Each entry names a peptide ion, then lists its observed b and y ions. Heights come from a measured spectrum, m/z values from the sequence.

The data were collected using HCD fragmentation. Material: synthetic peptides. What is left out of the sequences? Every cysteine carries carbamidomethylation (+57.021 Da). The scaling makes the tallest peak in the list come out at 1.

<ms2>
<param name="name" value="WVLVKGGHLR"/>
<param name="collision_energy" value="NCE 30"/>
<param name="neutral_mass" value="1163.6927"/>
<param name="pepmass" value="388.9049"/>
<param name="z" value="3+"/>
<mz_values>175.119 213.135 241.645 270.156 286.155 288.203 334.204 383.738 399.239 425.262 440.280 482.283 489.814 539.305 667.400 766.468 879.552</mz_values>
<intensity_values>0.16 0.13 0.02 0.07 0.08 0.10 0.58 0.27 0.01 0.05 0.28 0.11 0.23 1.00 0.57 0.20 0.01</intensity_values>
<annotation>"y1" "y3^2+" "y4^2+" "y5^2+" "b2" "y2" "y6^2+" "y7^2+" "b3" "y3" "y8^2+" "y4" "y9^2+" "y5" "y6" "y7" "y8"</annotation>
</ms2>

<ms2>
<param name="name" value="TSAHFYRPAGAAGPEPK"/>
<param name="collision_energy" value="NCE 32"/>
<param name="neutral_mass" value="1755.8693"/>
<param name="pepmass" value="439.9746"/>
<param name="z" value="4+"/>
<mz_values>147.113 187.108 189.087 235.634 244.166 264.145 373.208 397.183 432.212 470.261 480.738 499.925 516.257 523.604 525.788 527.282 544.251 544.767 552.615 580.286 598.320 607.320 615.804 644.315 669.357 680.854 692.841 726.378 749.383 863.416 894.468 1088.527</mz_values>
<intensity_values>0.19 0.01 0.05 0.23 1.00 0.06 0.03 0.08 0.06 0.16 0.01 0.19 0.05 0.03 0.02 0.22 0.05 0.35 0.10 0.46 0.09 0.12 0.10 0.18 0.03 0.27 0.02 0.01 0.07 0.02 0.02 0.02</intensity_values>
<annotation>"y1" "y3^2+" "b2" "y4^2+" "y2" "y5^2+" "y3" "b4" "b7^2+" "y4" "b8^2+" "y14^3+" "b9^2+" "y15^3+" "y11^2+" "y5" "b5" "b10^2+" "y16^3+" "b11^2+" "y6" "y12^2+" "b12^2+" "b13^2+" "y7" "y13^2+" "b14^2+" "y8" "y14^2+" "b7" "y10" "b10"</annotation>
</ms2>

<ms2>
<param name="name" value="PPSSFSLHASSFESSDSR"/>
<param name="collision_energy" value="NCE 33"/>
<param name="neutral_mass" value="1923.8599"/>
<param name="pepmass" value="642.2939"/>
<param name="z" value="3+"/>
<mz_values>175.119 195.113 262.151 282.145 427.214 462.732 464.210 506.248 516.245 549.764 551.242 603.277 605.260 680.285 687.820 705.318 716.361 822.368 827.353 832.365 853.420 865.884 914.385 914.411 1001.417 1072.454 1209.513</mz_values>
<intensity_values>0.24 0.04 1.00 0.05 0.62 0.24 0.10 0.17 0.03 0.03 0.29 0.05 0.21 0.29 0.06 0.03 0.53 0.12 0.30 0.06 0.04 0.20 0.60 0.60 0.80 0.56 0.24</intensity_values>
<annotation>"y1" "b2" "y2" "b3" "b8^2+" "b9^2+" "y4" "b10^2+" "b5" "b11^2+" "y5" "b6" "y11^2+" "y6" "b13^2+" "y13^2+" "b7" "y15^2+" "y7" "b16^2+" "b8" "y16^2+" "y8" "y17^2+" "y9" "y10" "y11"</annotation>
</ms2>

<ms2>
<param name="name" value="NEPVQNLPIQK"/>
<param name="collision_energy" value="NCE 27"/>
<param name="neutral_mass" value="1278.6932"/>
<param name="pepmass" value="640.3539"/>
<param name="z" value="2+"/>
<mz_values>147.113 244.093 275.171 341.146 388.255 420.751 440.214 470.285 485.308 518.811 568.273 583.332 598.392 682.315 712.435 795.400 840.494 939.562 1005.536 1036.615 1133.595</mz_values>
<intensity_values>0.04 0.16 0.03 0.03 0.01 0.02 0.01 0.01 0.26 1.00 0.01 0.01 0.04 0.01 0.09 0.03 0.15 0.05 0.01 0.39 0.01</intensity_values>
<annotation>"y1" "b2" "y2" "b3" "y3" "y7^2+" "b4" "y8^2+" "y4" "y9^2+" "b5" "y10^2+" "y5" "b6" "y6" "b7" "y7" "y8" "b9" "y9" "b10"</annotation>
</ms2>

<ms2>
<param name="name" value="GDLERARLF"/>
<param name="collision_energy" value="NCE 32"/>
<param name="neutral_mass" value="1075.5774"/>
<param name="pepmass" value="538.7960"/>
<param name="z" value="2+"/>
<mz_values>166.086 173.056 279.170 286.140 331.708 396.230 399.714 415.182 435.271 452.772 456.257 506.309 510.285 571.283 642.321</mz_values>
<intensity_values>0.07 0.02 0.04 0.03 0.11 0.01 0.15 0.01 0.03 1.00 0.03 0.08 0.01 0.03 0.01</intensity_values>
<annotation>"y1" "b2" "y2" "b3" "y5^2+" "y6^2+" "b7^2+" "b4" "y3" "y7^2+" "b8^2+" "y4" "y8^2+" "b5" "b6"</annotation>
</ms2>